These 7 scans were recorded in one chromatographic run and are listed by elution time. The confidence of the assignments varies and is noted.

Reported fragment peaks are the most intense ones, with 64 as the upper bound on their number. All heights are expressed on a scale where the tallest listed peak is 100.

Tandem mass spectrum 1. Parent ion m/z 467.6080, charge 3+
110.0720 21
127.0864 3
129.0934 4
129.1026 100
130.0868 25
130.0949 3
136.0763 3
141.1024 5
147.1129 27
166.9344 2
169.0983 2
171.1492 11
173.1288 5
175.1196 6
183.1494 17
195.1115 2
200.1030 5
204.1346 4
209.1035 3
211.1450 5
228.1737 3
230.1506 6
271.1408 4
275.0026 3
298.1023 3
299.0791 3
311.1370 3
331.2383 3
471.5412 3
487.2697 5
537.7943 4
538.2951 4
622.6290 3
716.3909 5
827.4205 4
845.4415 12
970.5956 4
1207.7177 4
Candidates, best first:
1. KVVTKEE[+57.0215]AQAIK: more likely than not, 65%
2. KVVTKE[+57.0215]EAQAIK: less likely, 5%
The site of the modification is ambiguous.
Ions assigned, taking the likeliest candidate:
110.0720 21 ?
127.0864 3 ?
129.0934 4 ?
129.1026 100 y1-H2O
130.0868 25 y1-NH3
130.0949 3 ?
136.0763 3 ?
141.1024 5 ?
147.1129 27 y1
166.9344 2 ?
169.0983 2 ?
171.1492 11 ?
173.1288 5 ?
175.1196 6 ?
183.1494 17 ?
195.1115 2 ?
200.1030 5 ?
204.1346 4 ?
209.1035 3 ?
211.1450 5 b2-NH3
228.1737 3 b2
230.1506 6 y4++
271.1408 4 internal AQA
275.0026 3 ?
298.1023 3 ?
299.0791 3 ?
311.1370 3 ?
331.2383 3 y3
471.5412 3 ?
487.2697 5 y8++
537.7943 4 y9++
538.2951 4 y9++ iso1
622.6290 3 ?
716.3909 5 y6
827.4205 4 y7-H2O
845.4415 12 y7
970.5956 4 ?
1207.7177 4 ?

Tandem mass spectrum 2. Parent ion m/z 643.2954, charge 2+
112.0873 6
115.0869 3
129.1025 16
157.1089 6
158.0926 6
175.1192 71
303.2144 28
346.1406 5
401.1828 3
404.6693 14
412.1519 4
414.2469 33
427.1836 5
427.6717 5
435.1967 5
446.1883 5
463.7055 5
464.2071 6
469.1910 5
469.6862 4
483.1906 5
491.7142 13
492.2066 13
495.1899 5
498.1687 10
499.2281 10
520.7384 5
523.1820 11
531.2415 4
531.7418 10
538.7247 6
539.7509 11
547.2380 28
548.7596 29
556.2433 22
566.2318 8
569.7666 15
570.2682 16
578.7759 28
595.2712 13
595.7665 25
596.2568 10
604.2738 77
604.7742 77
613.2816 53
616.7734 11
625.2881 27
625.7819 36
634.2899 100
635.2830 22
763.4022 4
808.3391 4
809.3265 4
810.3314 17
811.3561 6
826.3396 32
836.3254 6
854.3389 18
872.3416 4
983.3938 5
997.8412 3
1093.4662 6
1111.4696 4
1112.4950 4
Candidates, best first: no reliable match

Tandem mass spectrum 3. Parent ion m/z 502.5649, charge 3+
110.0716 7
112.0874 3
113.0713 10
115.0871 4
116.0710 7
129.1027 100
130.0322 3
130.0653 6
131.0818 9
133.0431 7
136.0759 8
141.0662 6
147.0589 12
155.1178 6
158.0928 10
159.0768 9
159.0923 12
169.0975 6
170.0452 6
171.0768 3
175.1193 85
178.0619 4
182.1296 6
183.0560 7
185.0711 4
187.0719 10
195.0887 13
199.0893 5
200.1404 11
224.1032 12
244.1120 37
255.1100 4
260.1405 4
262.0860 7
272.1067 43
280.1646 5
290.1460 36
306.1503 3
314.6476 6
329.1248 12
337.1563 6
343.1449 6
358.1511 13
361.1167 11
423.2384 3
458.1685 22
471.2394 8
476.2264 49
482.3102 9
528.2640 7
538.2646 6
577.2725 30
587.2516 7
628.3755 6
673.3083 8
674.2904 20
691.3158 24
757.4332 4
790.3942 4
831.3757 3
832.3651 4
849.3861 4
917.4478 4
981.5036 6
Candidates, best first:
1. KAPC[+71.0371]GEGTNTWDR: more likely than not, 75%
Ions assigned:
110.0716 7 ?
112.0874 3 immonium R-NH3
113.0713 10 ?
115.0871 4 ?
116.0710 7 ?
129.1027 100 ?
130.0322 3 ?
130.0653 6 ?
131.0818 9 internal GT-CO
133.0431 7 ?
136.0759 8 ?
141.0662 6 internal GT-H2O
147.0589 12 ?
155.1178 6 ?
158.0928 10 y1-NH3
159.0768 9 internal GT
159.0923 12 immonium W
169.0975 6 internal AP
170.0452 6 ?
171.0768 3 ?
175.1193 85 y1
178.0619 4 ?
182.1296 6 b2-H2O
183.0560 7 ?
185.0711 4 ?
187.0719 10 internal GE
195.0887 13 ?
199.0893 5 ?
200.1404 11 b2
224.1032 12 ?
244.1120 37 internal PC[+71.0371]-CO
255.1100 4 ?
260.1405 4 ?
262.0860 7 ?
272.1067 43 internal PC[+71.0371]
280.1646 5 b3-NH3
290.1460 36 y2
306.1503 3 ?
314.6476 6 ?
329.1248 12 ?
337.1563 6 y5-H2O++
343.1449 6 internal APC[+71.0371]
358.1511 13 ?
361.1167 11 internal C[+71.0371]GE
423.2384 3 ?
458.1685 22 internal PC[+71.0371]GE
471.2394 8 b4
476.2264 49 y3
482.3102 9 ?
528.2640 7 b5
538.2646 6 ?
577.2725 30 y4
587.2516 7 ?
628.3755 6 ?
673.3083 8 y5-H2O
674.2904 20 y5-NH3
691.3158 24 y5
757.4332 4 ?
790.3942 4 ?
831.3757 3 y7-H2O
832.3651 4 y7-NH3
849.3861 4 y7
917.4478 4 ?
981.5036 6 ?

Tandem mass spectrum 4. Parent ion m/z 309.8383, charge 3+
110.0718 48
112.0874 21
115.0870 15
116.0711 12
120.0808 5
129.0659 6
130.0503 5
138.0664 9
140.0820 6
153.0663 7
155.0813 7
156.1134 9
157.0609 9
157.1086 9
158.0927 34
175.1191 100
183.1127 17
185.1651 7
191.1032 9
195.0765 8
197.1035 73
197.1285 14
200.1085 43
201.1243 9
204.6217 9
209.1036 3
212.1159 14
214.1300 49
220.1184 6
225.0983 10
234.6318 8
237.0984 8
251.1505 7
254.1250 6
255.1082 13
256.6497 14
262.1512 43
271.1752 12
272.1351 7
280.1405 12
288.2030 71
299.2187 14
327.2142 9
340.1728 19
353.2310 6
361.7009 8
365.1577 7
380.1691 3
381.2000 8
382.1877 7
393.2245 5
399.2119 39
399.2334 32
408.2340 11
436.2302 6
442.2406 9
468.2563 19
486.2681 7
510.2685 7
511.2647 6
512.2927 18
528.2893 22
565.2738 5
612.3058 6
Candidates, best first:
1. GRLDSE[-18.0106]LR: about even, 45%
2. GRLDS[-18.0106]ELR: about even, 40%
The site of the modification is ambiguous.
Ions assigned, taking the likeliest candidate:
110.0718 48 ?
112.0874 21 immonium R-NH3
115.0870 15 ?
116.0711 12 ?
120.0808 5 ?
129.0659 6 ?
130.0503 5 ?
138.0664 9 ?
140.0820 6 ?
153.0663 7 ?
155.0813 7 ?
156.1134 9 ?
157.0609 9 ?
157.1086 9 y1-H2O
158.0927 34 y1-NH3
175.1191 100 y1
183.1127 17 ?
185.1651 7 ?
191.1032 9 ?
195.0765 8 ?
197.1035 73 b2-NH3
197.1285 14 ?
200.1085 43 ?
201.1243 9 ?
204.6217 9 ?
209.1036 3 ?
212.1159 14 ?
214.1300 49 b2
220.1184 6 ?
225.0983 10 ?
234.6318 8 y4-H2O++
237.0984 8 ?
251.1505 7 ?
254.1250 6 ?
255.1082 13 ?
256.6497 14 ?
262.1512 43 ?
271.1752 12 y2-NH3
272.1351 7 ?
280.1405 12 ?
288.2030 71 y2
299.2187 14 a3
327.2142 9 b3
340.1728 19 ?
353.2310 6 ?
361.7009 8 ?
365.1577 7 ?
380.1691 3 ?
381.2000 8 ?
382.1877 7 ?
393.2245 5 ?
399.2119 39 ?
399.2334 32 y3
408.2340 11 ?
436.2302 6 ?
442.2406 9 b4
468.2563 19 y4-H2O
486.2681 7 y4
510.2685 7 ?
511.2647 6 b5-H2O
512.2927 18 ?
528.2893 22 ?
565.2738 5 ?
612.3058 6 ?

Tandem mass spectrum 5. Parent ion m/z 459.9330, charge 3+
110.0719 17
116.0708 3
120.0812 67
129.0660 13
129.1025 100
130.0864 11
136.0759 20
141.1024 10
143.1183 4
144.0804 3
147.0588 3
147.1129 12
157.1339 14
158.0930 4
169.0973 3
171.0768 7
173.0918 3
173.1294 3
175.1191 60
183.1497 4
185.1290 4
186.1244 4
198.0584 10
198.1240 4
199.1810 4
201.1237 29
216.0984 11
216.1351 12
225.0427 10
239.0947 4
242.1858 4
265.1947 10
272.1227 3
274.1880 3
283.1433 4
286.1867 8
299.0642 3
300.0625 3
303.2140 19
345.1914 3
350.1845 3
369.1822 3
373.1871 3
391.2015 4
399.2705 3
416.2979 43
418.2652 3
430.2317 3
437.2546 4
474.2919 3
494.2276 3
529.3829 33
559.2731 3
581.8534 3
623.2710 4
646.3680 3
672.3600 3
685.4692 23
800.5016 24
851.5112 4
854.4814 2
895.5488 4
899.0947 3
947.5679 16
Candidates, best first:
1. TNSKFN[+0.9840]GVILKR: almost certain, 99%
Chemical formula: C61H104N18O18
Ions assigned:
110.0719 17 ?
116.0708 3 ?
120.0812 67 immonium F
129.0660 13 ?
129.1025 100 ?
130.0864 11 ?
136.0759 20 ?
141.1024 10 ?
143.1183 4 ?
144.0804 3 ?
147.0588 3 ?
147.1129 12 ?
157.1339 14 ?
158.0930 4 y1-NH3
169.0973 3 ?
171.0768 7 ?
173.0918 3 ?
173.1294 3 ?
175.1191 60 y1
183.1497 4 ?
185.1290 4 ?
186.1244 4 ?
198.0584 10 ?
198.1240 4 internal SK-H2O
199.1810 4 ?
201.1237 29 ?
216.0984 11 b2
216.1351 12 internal SK
225.0427 10 ?
239.0947 4 ?
242.1858 4 internal LK
265.1947 10 y4++
272.1227 3 internal N[+0.9840]GV
274.1880 3 ?
283.1433 4 ?
286.1867 8 y2-NH3
299.0642 3 ?
300.0625 3 ?
303.2140 19 y2
345.1914 3 ?
350.1845 3 ?
369.1822 3 ?
373.1871 3 ?
391.2015 4 ?
399.2705 3 y3-NH3
416.2979 43 y3
418.2652 3 ?
430.2317 3 ?
437.2546 4 ?
474.2919 3 y8++
494.2276 3 ?
529.3829 33 y4
559.2731 3 ?
581.8534 3 y10++
623.2710 4 ?
646.3680 3 ?
672.3600 3 ?
685.4692 23 y6
800.5016 24 y7
851.5112 4 ?
854.4814 2 ?
895.5488 4 ?
899.0947 3 ?
947.5679 16 y8

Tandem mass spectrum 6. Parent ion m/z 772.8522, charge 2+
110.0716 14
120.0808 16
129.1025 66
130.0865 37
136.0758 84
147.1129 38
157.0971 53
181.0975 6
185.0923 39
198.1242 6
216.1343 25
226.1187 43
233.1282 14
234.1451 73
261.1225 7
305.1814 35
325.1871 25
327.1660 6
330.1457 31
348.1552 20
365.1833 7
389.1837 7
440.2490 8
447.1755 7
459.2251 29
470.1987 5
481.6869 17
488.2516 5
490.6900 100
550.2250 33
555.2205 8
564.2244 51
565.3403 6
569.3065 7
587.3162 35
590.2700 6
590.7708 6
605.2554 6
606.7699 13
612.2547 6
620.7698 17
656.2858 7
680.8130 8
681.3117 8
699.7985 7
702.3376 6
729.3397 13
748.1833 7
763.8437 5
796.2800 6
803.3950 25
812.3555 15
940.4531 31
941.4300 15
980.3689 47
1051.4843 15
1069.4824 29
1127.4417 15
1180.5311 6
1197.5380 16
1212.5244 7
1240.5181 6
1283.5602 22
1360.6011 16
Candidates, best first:
1. SPYQEHTDFLASK and a sodium ion in place of a proton (+21.982 Da), position not fixed by the fragments: highly likely, 90%
Ions assigned:
110.0716 14 immonium H
120.0808 16 immonium F
129.1025 66 y1-H2O
130.0865 37 y1-NH3
136.0758 84 immonium Y
147.1129 38 y1
157.0971 53 a2
181.0975 6 ?
185.0923 39 b2
198.1242 6 ?
216.1343 25 y2-H2O
226.1187 43 ?
233.1282 14 internal PY-CO
234.1451 73 y2
261.1225 7 internal PY
305.1814 35 y3
325.1871 25 ?
327.1660 6 ?
330.1457 31 b3-H2O
348.1552 20 b3
365.1833 7 ?
389.1837 7 internal PYQ
440.2490 8 ?
447.1755 7 ?
459.2251 29 ?
470.1987 5 ?
481.6869 17 b8-H2O++
488.2516 5 ?
490.6900 100 b8++
550.2250 33 ?
555.2205 8 b9-H2O++
564.2244 51 b9++
565.3403 6 y5
569.3065 7 ?
587.3162 35 ?
590.2700 6 y10-H2O++
590.7708 6 y10-NH3++
605.2554 6 b5
606.7699 13 ?
612.2547 6 b10-NH3++
620.7698 17 b10++
656.2858 7 b11++
680.8130 8 y11++
681.3117 8 y11++ iso1
699.7985 7 b12++
702.3376 6 y6
729.3397 13 y12++
748.1833 7 ?
763.8437 5 prec-H2O++
796.2800 6 ?
803.3950 25 y7
812.3555 15 ?
940.4531 31 y8
941.4300 15 ?
980.3689 47 b8
1051.4843 15 y9-H2O
1069.4824 29 y9
1127.4417 15 b9
1180.5311 6 y10-NH3
1197.5380 16 y10
1212.5244 7 a10
1240.5181 6 b10
1283.5602 22 ?
1360.6011 16 y11

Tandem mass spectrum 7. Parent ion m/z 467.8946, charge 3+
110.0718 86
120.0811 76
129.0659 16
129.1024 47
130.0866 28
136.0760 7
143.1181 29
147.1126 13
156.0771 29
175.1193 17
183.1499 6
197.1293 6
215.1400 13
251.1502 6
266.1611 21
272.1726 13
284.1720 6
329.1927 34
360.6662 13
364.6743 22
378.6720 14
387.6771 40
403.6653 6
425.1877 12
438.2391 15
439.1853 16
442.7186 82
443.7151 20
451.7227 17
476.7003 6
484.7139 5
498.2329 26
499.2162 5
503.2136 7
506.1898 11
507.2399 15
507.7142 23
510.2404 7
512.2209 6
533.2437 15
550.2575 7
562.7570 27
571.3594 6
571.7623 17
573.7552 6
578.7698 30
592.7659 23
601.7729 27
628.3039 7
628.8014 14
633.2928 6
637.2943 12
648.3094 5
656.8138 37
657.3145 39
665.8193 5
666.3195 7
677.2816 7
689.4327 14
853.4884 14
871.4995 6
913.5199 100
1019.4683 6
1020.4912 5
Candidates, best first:
1. AGLEEPLEQIHK + a calcium ion in place of two protons (+37.947 Da) (site open): about even, 40%
Ions assigned:
110.0718 86 immonium H
120.0811 76 ?
129.0659 16 b2
129.1024 47 y1-H2O
130.0866 28 y1-NH3
136.0760 7 ?
143.1181 29 ?
147.1126 13 y1
156.0771 29 ?
175.1193 17 ?
183.1499 6 ?
197.1293 6 ?
215.1400 13 ?
251.1502 6 ?
266.1611 21 y2-H2O
272.1726 13 ?
284.1720 6 y2
329.1927 34 ?
360.6662 13 ?
364.6743 22 ?
378.6720 14 ?
387.6771 40 ?
403.6653 6 ?
425.1877 12 ?
438.2391 15 ?
439.1853 16 ?
442.7186 82 ?
443.7151 20 ?
451.7227 17 ?
476.7003 6 ?
484.7139 5 ?
498.2329 26 ?
499.2162 5 ?
503.2136 7 ?
506.1898 11 ?
507.2399 15 ?
507.7142 23 ?
510.2404 7 ?
512.2209 6 ?
533.2437 15 ?
550.2575 7 ?
562.7570 27 ?
571.3594 6 ?
571.7623 17 y9-H2O++
573.7552 6 ?
578.7698 30 ?
592.7659 23 ?
601.7729 27 ?
628.3039 7 y10-H2O++
628.8014 14 y10-NH3++
633.2928 6 ?
637.2943 12 ?
648.3094 5 ?
656.8138 37 y11-H2O++
657.3145 39 y11-NH3++
665.8193 5 y11++
666.3195 7 y11++ iso1
677.2816 7 ?
689.4327 14 ?
853.4884 14 ?
871.4995 6 ?
913.5199 100 ?
1019.4683 6 ?
1020.4912 5 ?

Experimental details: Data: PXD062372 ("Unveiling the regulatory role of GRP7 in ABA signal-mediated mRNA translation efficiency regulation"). Organism(s): Arabidopsis thaliana. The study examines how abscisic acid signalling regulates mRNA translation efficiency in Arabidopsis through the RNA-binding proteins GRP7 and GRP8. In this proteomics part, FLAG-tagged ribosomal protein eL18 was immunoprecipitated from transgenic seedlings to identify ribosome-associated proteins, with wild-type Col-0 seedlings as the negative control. Sample details: material: seedlings, 3 days old; strain: Col-0; genotype: pACTIN2::FLAG-eL18y transgenic; extract: anti-FLAG immunoprecipitate; method: in-gel digest, nanoLC-MS/MS Q Exactive. Peptides were generated by digestion with trypsin. These are HCD spectra.